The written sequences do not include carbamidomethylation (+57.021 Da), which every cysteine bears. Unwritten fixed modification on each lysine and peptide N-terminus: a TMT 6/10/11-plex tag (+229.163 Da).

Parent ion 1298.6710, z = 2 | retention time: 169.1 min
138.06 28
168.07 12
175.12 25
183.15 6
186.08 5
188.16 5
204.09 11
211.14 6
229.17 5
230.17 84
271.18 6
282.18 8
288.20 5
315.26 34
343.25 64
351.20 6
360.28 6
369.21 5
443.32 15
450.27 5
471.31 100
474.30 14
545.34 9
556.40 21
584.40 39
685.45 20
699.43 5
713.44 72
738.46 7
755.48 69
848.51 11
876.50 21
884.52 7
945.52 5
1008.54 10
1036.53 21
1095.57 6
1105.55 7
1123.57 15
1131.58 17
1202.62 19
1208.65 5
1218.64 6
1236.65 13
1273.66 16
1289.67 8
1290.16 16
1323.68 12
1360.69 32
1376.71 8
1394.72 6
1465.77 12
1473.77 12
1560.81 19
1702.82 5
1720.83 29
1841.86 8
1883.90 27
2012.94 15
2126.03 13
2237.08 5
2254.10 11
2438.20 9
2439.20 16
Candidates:
#1 LQLEYCSLSAASCEPLASVLR (confidence 0.99)
Calculated monoisotopic mass: 2595.3240 Da
Protein match: Ribonuclease inhibitor (RNH1, P13489)
Protein positions: 147-167
Protein's organism: Homo sapiens
Residues whose order the peaks leave open: S12-C13, P15-L16, S18-V19
Peak labels:
138.06 28 none
168.07 12 none
175.12 25 y1
183.15 6 internal PL-CO
186.08 5 none
188.16 5 none
204.09 11 none
211.14 6 internal PL
229.17 5 none
230.17 84 intact tag
271.18 6 y2-NH3
282.18 8 internal PLA
288.20 5 y2
315.26 34 a1
343.25 64 b1
351.20 6 none
360.28 6 none
369.21 5 internal PLAS
443.32 15 a2
450.27 5 none
471.31 100 b2
474.30 14 y4
545.34 9 y5
556.40 21 a3
584.40 39 b3
685.45 20 a4
699.43 5 none
713.44 72 b4
738.46 7 y7-NH3
755.48 69 y7
848.51 11 a5
876.50 21 b5
884.52 7 y8
945.52 5 none
1008.54 10 a6
1036.53 21 b6
1095.57 6 a7
1105.55 7 b7-H2O
1123.57 15 b7
1131.58 17 y10
1202.62 19 y11
1208.65 5 a8
1218.64 6 b8-H2O
1236.65 13 b8
1273.66 16 y12
1289.67 8 prec-H2O++
1290.16 16 prec-NH3++
1323.68 12 b9
1360.69 32 y13
1376.71 8 b10-H2O
1394.72 6 b10
1465.77 12 b11
1473.77 12 y14
1560.81 19 y15
1702.82 5 y16-H2O
1720.83 29 y16
1841.86 8 b14
1883.90 27 y17
2012.94 15 y18
2126.03 13 y19
2237.08 5 y20-NH3
2254.10 11 y20
2438.20 9 none
2439.20 16 none

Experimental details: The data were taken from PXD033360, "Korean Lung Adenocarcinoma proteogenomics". The sample was taken from Homo sapiens. Experimental condition: material: lung tissue; clinical group: never-smoker lung adenocarcinoma without EGFR or ALK alteration; extract: tryptic peptides, high-pH reversed-phase fraction, global proteome; fraction: 6. The proteins had been digested by trypsin. MS instrument: Q Exactive | fragmentation: HCD.